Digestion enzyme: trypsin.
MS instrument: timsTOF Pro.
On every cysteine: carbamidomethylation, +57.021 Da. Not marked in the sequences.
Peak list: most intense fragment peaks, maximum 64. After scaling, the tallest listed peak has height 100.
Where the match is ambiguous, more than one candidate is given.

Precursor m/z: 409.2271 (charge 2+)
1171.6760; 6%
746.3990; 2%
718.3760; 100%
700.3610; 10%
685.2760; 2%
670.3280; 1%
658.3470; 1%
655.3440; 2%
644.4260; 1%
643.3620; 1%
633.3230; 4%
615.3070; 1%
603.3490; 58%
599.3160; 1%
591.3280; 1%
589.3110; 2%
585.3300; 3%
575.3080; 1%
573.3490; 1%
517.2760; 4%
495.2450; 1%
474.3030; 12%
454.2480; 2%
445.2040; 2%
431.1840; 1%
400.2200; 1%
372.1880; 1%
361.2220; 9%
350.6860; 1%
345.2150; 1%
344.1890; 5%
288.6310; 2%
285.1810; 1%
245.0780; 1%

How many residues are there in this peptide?
7 residues in total.

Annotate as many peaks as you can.
245.0780 → DE internal
344.1890 → y3-NH3
350.6860 → y6-H2O++
361.2220 → y3
400.2200 → p-H2O++
474.3030 → y4
585.3300 → y5-H2O
603.3490 → y5
700.3610 → y6-H2O
718.3760 → y6

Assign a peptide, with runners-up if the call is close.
{"VDELSVR": "almost certain, 98%"}

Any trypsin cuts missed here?
Count: 0.

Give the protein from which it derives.
Cation-transporting P-type ATPase N-terminal domain-containing protein (L917_19802, W2K3C8), residues 48 to 54; it is shared, with other genes numbering 2.

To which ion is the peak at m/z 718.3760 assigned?
At m/z 718.3760 the ion is y6, which denotes the last 6 residues (DELSVR), charge 1+.